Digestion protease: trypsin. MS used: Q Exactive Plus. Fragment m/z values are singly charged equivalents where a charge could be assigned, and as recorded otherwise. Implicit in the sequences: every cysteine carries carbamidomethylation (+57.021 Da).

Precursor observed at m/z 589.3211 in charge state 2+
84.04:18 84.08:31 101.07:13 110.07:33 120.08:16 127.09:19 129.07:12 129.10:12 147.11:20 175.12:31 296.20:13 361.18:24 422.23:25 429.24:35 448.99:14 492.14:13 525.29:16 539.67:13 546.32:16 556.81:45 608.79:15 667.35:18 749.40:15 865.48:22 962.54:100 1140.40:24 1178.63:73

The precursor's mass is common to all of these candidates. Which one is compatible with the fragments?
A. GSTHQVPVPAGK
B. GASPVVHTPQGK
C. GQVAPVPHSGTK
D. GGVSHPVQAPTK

Option B: GASPVVHTPQGK. Match counts for b and y ions: 1 for A, 8 for B, 1 for C and 1 for D.

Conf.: 0.99
Peak assignments: imm Q-NH3 = 84.04, imm K-NH3 = 84.08, a2 = 101.07, imm H = 110.07, b2 = 129.07, y1-H2O = 129.10, y1 = 147.11, PVV internal = 296.20, y4 = 429.24, y10^2+ = 525.29, y6 = 667.35, b8 = 749.40, y8 = 865.48, y9 = 962.54